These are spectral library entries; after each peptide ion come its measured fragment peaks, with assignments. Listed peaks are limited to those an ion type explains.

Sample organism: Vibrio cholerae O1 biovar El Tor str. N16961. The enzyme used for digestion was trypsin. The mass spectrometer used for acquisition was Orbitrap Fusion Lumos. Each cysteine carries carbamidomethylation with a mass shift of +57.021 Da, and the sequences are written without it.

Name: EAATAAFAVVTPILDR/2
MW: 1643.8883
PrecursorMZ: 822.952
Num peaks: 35
120.081 5 immonium F
173.093 15 a2
175.119 35 y1
183.077 5 b2-18
199.108 4 internal-TP
201.087 18 b2
219.114 5 internal-AF
244.130 13 a3
254.114 6 b3-18
272.125 20 b3
290.149 9 y2
315.167 11 internal-AATA
355.162 26 b4-18
361.186 4 internal-AAFA
373.174 10 b4
386.205 10 y3-17
403.232 4 y3
416.217 3 a5
426.199 27 b5-18
444.214 15 b5
497.237 23 b6-18
515.251 13 b6
596.343 10 y5-17
613.369 35 y5
644.306 13 b7-18
662.316 6 b7
714.416 43 y6
733.354 5 b8
813.485 78 y7
912.554 76 y8
983.591 99 y9
1130.660 100 y10
1201.697 66 y11
1272.735 30 y12
1373.784 10 y13
Match confidence: 0.99

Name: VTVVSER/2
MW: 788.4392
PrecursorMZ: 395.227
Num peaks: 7
173.128 57 a2
175.120 100 y1
183.113 29 b2-18
201.123 29 b2
490.264 46 y4
589.332 81 y5
690.372 39 y6
Match confidence: 0.95

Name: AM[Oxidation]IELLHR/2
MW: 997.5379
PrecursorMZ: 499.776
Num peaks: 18
102.055 3 immonium E
110.072 6 immonium H
155.082 13 b2-64
175.119 27 y1
219.080 43 b2
268.166 5 b3-64
312.179 18 y2
332.163 8 b3
390.742 6 y6^2
425.263 20 y3
432.262 8 y7-64^2
461.207 5 b4
464.261 9 y7^2
467.778 37 parent-64^2
538.347 36 y4
649.381 6 y5-18
667.389 66 y5
780.474 100 y6
Match confidence: 0.99

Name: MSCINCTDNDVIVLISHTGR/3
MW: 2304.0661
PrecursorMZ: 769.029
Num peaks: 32
104.053 14 immonium M
110.071 9 immonium H
133.043 42 immonium C(cam)
175.119 16 y1
185.165 8 internal-VI-28
191.085 8 a2
201.123 9 internal-IS
213.159 9 internal-VI
219.080 10 b2
232.140 9 y2
246.128 29 internal-CI-28
248.069 13 internal-SC
270.141 8 y5-18^2
274.124 8 internal-CI
275.081 18 internal-NC
333.190 15 y3
345.105 7 internal-DND
361.101 58 b3-18
379.111 27 b3
388.166 9 internal-CIN
470.248 22 y4
557.280 82 y5
670.364 63 y6
783.449 89 y7
882.516 100 y8
907.448 8 y16^2
995.601 68 y9
1094.672 21 y10
1209.698 11 y11
1323.743 9 y12
1438.759 11 y13
1539.809 9 y14
Match confidence: 0.99

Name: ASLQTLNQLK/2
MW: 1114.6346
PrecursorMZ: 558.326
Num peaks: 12
101.071 21 immonium Q
129.102 100 y1-18
130.086 31 y1-17
147.113 48 y1
254.150 21 b3-18
260.197 22 y2
549.809 64 parent-17^2
615.380 17 y5
716.431 74 y6
827.470 35 y7-17
844.496 33 y7
856.465 65 b8
Match confidence: 0.99